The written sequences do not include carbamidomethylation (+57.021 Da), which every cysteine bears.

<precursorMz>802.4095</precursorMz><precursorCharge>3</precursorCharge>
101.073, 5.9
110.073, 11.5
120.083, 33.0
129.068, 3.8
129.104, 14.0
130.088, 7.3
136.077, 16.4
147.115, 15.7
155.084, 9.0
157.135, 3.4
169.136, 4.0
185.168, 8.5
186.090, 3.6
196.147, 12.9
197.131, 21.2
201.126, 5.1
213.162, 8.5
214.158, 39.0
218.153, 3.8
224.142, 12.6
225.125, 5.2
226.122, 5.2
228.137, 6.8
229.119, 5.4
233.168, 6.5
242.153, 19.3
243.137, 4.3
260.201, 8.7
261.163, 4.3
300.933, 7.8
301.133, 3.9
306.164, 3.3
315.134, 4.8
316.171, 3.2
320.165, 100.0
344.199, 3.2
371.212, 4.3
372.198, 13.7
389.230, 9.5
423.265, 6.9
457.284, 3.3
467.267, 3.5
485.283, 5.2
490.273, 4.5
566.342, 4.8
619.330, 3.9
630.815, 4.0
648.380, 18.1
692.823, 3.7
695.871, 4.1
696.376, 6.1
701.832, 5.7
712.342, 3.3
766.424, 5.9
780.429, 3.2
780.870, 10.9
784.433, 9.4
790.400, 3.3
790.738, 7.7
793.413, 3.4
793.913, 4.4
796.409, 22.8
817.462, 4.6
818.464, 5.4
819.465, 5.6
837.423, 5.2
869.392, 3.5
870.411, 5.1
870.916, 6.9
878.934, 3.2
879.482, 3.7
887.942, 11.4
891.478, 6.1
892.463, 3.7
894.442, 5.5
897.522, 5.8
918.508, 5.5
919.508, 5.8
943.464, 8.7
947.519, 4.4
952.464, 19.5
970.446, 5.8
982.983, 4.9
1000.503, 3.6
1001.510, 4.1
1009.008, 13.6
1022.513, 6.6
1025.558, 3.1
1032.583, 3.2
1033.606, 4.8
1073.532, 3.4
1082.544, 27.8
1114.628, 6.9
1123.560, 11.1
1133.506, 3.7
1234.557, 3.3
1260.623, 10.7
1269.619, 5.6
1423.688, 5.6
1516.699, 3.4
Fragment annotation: 147.12 y1; 260.20 y2; 423.27 y3; 648.38 y5; 891.48 y7; 1022.51 y8; 1123.56 y9; 1260.62 y10; 630.82 y10++; 1423.69 y11; 712.34 y11++; 780.87 y12++; 837.42 y13++; 887.94 y14++; 952.46 y15++; 1009.01 y16++; 1082.54 y17++; 242.15 b2; 129.10 y1-H2O; 130.09 y1-NH3; 878.93 y14-H2O++; 943.46 y15-H2O++; 1000.50 y16-NH3++; 1073.53 y17-H2O++; 224.14 b2-H2O; 225.13 b2-NH3; 371.21 b3-H2O; 372.20 b3-NH3; 485.28 b4-NH3; 870.92 b14-NH3++; 982.98 b16-H2O++; 101.07 a1; 214.16 a2; 796.41 prec-H2O+++; 226.12 internal PQ; 233.17 internal LF-CO; 243.14 internal LE; 261.16 internal LF; 301.13 internal HY; 110.07 immonium H; 120.08 immonium F; 136.08 immonium Y
Best match: QLFLETLHYHTMNEPQYLK
Assignment confidence: 90%
Modified residues: none | Backbone bonds with an ion: 15 of 18 | Observed mass: 2404.207 Da
Probably co-isolated: SNPATYTSVFDDMR, charge 2, m/z 802.37; its peaks: 306.16 y2; 869.39 y7; 970.45 y8; 1133.51 y9; 1234.56 y10; 1516.70 y13

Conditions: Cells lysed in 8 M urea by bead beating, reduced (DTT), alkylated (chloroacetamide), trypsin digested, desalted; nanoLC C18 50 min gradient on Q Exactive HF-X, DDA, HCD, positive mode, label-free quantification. Experimental condition: material: bacterial cells; medium: meat simulation medium; time: exponential growth phase. Protease used: trypsin. Peptides were fragmented with HCD and the spectra were recorded on Q Exactive HF-X.